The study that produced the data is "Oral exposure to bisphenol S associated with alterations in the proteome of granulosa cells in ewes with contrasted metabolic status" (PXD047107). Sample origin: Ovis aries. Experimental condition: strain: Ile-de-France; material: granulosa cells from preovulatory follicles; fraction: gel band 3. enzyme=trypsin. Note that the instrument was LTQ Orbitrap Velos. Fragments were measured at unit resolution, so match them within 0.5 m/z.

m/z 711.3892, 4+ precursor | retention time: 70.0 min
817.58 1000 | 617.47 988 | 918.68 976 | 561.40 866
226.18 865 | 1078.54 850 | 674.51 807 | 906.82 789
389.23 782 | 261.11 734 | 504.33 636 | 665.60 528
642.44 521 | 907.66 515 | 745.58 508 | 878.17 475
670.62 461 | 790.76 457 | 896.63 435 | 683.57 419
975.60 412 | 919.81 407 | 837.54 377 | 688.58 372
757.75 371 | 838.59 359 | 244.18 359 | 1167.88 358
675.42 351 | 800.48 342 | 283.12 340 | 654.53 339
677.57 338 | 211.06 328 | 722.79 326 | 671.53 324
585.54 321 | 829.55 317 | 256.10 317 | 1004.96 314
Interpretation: GVVEVTHDLQK[Carbamidomethyl]HLAGLGLTEAIDKNK
Posterior probability: 50%
Close rivals: GVVEVTHDLQKH[Carbamidomethyl]LAGLGLTEAIDKNK (15%)
Too few site-determining ions to place the modification firmly.
Measured neutral mass: 2841.528 Da
Marked peaks for the first candidate:
| m/z | ion |
|---|---|
| 256.10 | b3 |
| 261.11 | y2 |
| 389.23 | y3 |
| 504.33 | y4 |
| 585.54 | b6 |
| 617.47 | y5 |
| 665.60 | y13^2 |
| 688.58 | y6 |
| 757.75 | b13^2 |
| 790.76 | y15^2 |
| 817.58 | y7 |
| 837.54 | b8 |
| 878.17 | b16^2 |
| 896.63 | y24^3 |
| 906.82 | b17^2 |
| 918.68 | y8 |
| 919.81 | y8 13C |
| 1078.54 | b10 or b20^2 |